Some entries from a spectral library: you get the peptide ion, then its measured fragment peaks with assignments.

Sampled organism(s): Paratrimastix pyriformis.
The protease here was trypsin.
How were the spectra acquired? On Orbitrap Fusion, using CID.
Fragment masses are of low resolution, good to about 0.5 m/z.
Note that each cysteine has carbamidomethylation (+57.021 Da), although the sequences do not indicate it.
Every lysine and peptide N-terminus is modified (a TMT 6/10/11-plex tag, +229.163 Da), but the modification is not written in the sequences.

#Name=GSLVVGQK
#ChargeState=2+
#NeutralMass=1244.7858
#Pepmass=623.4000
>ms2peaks
230.24   33,
287.22   11 <b(1)+>,
288.24   6,
346.19   9 <a(2)+>,
374.30   20 <b(2)+>,
376.31   42 <y(1)+>,
377.35   5 <y(1)+ iso1>,
443.34   7,
444.24   4,
459.25   18 <a(3)+>,
487.28   57 <b(3)+>,
488.20   5 <b(3)+ iso1>,
504.35   15 <y(2)+>,
544.62   11,
546.40   5,
556.32   12,
557.27   14,
558.32   21 <a(4)+>,
561.30   100 <y(3)+>,
562.49   9 <y(3)+ iso1>,
586.34   90 <b(4)+>,
587.48   5 <b(4)+ iso1>,
591.41   10,
592.48   7,
594.53   4,
600.41   5,
601.12   7,
601.89   6,
603.12   17,
605.17   10,
606.91   5,
607.91   47,
613.28   5,
614.57   89 <p-H2O++>,
616.27   7,
617.35   5,
657.42   7 <a(5)+>,
660.35   80 <y(4)+>,
661.71   5,
684.41   4,
685.39   64 <b(5)+>,
688.29   8,
689.40   19,
690.40   14,
718.31   4,
742.41   16 <b(6)+>,
759.44   47 <y(5)+>,
853.41   6 <b(7)-NH3+>,
870.52   26 <b(7)+>,
872.65   21 <y(6)+>,
888.56   13,
958.44   4,
959.62   15 <y(7)+>,
1016.67   29,
1017.64   4,
1070.64   7,
1071.56   7,
1073.55   4,
1087.72   68,
1088.75   82,
1089.80   11,
1090.68   28,
1091.78   40,
1092.91   7
Confidence: high

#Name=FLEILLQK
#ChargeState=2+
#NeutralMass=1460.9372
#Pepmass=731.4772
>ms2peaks
229.45   2,
230.32   17,
349.29   11 <a(1)+>,
375.31   1,
376.29   30 <y(1)+>,
377.31   30 <b(1)+>,
378.11   2 <b(1)+ iso1>,
462.40   6 <a(2)+>,
486.25   5 <y(2)-H2O+>,
487.31   11 <y(2)-NH3+ or y(6)++>,
489.20   2,
490.25   26 <b(2)+>,
503.15   1,
504.30   42 <y(2)+>,
505.00   2,
508.26   1,
575.46   2,
582.48   1,
591.36   6 <a(3)+>,
616.38   2,
617.38   45 <y(3)+>,
618.28   4 <y(3)+ iso1>,
619.28   100 <b(3)+>,
620.38   13 <b(3)+ iso1>,
622.72   1,
652.49   2,
653.45   4,
654.27   2,
700.57   1,
704.47   7 <a(4)+>,
708.78   6,
713.05   1,
713.78   2,
714.89   7,
720.22   2,
722.72   26 <p-H2O++>,
817.48   3 <a(5)+>,
843.60   42 <y(5)+>,
844.55   3 <y(5)+ iso1>,
845.62   59 <b(5)+>,
930.58   2,
954.59   4 <y(6)-H2O+>,
956.11   1,
958.74   42 <b(6)+>,
960.41   2,
972.64   35 <y(6)+>,
974.01   2,
975.65   4,
1058.53   1,
1085.85   36 <y(7)+>,
1086.83   22,
1087.86   4,
1089.05   1,
1104.76   6,
1232.95   14,
1286.88   1,
1288.25   2,
1289.98   3,
1303.95   14,
1304.90   16,
1305.91   17,
1306.99   23,
1308.10   14
Confidence: high

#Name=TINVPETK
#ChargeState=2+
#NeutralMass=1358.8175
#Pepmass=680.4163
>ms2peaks
230.33   8,
287.29   3,
303.32   3 <a(1)+>,
313.39   1,
331.37   12 <b(1)+>,
376.38   6 <y(1)+>,
400.37   1,
416.38   4 <a(2)+>,
426.44   2 <b(2)-H2O+>,
444.35   11 <b(2)+>,
476.68   1,
477.40   20 <y(2)+>,
478.40   2 <y(2)+ iso1>,
530.44   3 <a(3)+>,
557.28   1,
558.35   42 <b(3)+>,
559.50   3 <b(3)+ iso1>,
601.64   1,
602.97   3,
606.47   3 <y(3)+>,
613.44   1,
629.41   20,
630.45   1,
649.72   3,
656.81   2,
657.67   67 <b(4)+>,
662.68   2,
671.64   27 <p-H2O++>,
685.41   2,
702.31   1,
703.49   100 <y(4)+>,
802.58   12 <y(5)+>,
855.62   1,
883.63   12 <b(6)+>,
899.54   2 <y(6)-NH3+>,
916.69   21 <y(6)+>,
984.75   3 <b(7)+>,
1002.57   2,
1029.85   12 <y(7)+>,
1130.76   6,
1131.66   1,
1184.80   1,
1187.86   2,
1201.83   6,
1202.87   7,
1203.84   6,
1204.81   14,
1205.77   9,
1206.99   2
Confidence: high